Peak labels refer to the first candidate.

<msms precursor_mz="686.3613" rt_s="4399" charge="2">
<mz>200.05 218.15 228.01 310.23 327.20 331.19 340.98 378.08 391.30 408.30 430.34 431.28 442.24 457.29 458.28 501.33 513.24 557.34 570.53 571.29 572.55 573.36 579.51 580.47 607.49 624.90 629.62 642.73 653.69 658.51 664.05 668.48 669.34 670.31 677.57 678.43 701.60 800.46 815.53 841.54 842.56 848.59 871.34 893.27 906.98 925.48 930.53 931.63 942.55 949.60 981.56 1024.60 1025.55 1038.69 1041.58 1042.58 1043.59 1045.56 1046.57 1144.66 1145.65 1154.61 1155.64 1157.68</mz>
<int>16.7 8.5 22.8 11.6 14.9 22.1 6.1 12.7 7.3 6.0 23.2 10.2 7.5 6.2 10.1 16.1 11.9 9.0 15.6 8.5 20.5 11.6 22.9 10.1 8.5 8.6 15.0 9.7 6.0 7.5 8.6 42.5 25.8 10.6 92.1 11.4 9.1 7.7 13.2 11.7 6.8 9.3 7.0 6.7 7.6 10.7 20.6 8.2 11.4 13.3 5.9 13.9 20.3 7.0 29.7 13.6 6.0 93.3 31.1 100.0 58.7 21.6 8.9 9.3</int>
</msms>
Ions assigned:
218.15 y2
331.19 y3
430.34 y4
501.33 y5
572.55 y6
701.60 y7
815.53 y8
408.30 y8 2+
930.53 y9
1045.56 y10
1144.66 y11
629.62 y12 2+
327.20 b3
442.24 b4
557.34 b5
800.46 b7
871.34 b8
942.55 b9
1041.58 b10
1154.61 b11
925.48 b9-NH3
677.57 parent-H2O 2+
931.63 y9 isotope
1042.58 b10 isotope
1046.57 y10 isotope
1145.65 y11 isotope
1155.64 b11 isotope
First choice: (cam)-GLVDDNEAAVIAK
ID confidence: moderate, 80%
Competing matches: nothing close
Precursor neutral mass: 1370.708 Da

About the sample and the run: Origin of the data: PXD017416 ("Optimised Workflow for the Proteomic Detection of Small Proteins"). The specimen is from Bacillus subtilis subsp. subtilis str. 168. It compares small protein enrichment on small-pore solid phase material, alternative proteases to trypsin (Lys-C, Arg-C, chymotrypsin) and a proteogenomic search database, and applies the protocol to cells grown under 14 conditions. Sample details: strain: 168 trp+; material: cells; extract: trypsin digest; method: LTQ Orbitrap Elite, CID. Digestion was done with trypsin. Fragmentation by CID. MS2 resolution: low (0.5 m/z tolerance).